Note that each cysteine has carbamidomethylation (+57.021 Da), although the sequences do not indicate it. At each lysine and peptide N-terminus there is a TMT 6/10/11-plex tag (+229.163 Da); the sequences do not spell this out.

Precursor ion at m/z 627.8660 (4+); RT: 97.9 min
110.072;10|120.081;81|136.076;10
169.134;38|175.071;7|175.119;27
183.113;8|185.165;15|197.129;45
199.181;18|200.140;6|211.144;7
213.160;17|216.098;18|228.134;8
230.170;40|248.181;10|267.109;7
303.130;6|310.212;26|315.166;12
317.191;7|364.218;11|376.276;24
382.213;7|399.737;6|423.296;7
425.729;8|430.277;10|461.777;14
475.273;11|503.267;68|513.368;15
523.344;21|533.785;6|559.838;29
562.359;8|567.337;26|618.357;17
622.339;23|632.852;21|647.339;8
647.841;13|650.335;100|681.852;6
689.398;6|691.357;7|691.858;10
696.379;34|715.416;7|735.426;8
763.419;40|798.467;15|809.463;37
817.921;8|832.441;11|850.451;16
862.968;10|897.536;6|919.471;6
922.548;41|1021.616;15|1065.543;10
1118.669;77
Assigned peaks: 110.072 (imm H); 120.081 (imm F); 169.134 (PV-CO internal); 175.071 (SS internal); 175.119 (y1); 185.165 (VL-CO internal); 197.129 (PV internal); 200.140 (QV-CO internal); 211.144 (IP internal); 213.160 (VL internal); 216.098 (SQ internal); 228.134 (QV internal); 230.170 (whole tag); 267.109 (EH internal); 303.130 (SSQ internal); 310.212 (IPV internal); 315.166 (SQV internal); 317.191 (y3); 423.296 (VLIP internal); 430.277 (y4); 461.777 (y8²⁺); 475.273 (a3); 503.267 (b3); 559.838 (y10²⁺); 567.337 (y5); 622.339 (a4); 650.335 (b4); 689.398 (PVLIEH internal); 696.379 (y6); 735.426 (a5); 763.419 (b5); 809.463 (y7); 832.441 (b6-H2O); 850.451 (b6); 919.471 (b7-H2O); 922.548 (y8); 1021.616 (y9); 1065.543 (b8); 1118.669 (y10)
Possible peptides:
  SGEFLSSQVLIPVLIEHLAAR (very strong, 99%)
Calculated mass: 2507.4314 Da | Mass error: +1.4 ppm | Share of listed intensity explained: 77% | Measured neutral mass: 2507.435 Da

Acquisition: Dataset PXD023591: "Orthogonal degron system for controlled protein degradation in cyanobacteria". The sample analysed here came from Synechococcus elongatus PCC 7942 = FACHB-805. Sample details: strain: PCC 7942; method: TMT labelling, nanoLC-MS/MS Q Exactive HF-X, HCD DDA; mixed conditions: uninduced, 2 h induced, 4 h induced degron system (3 replicates each). Digested with trypsin.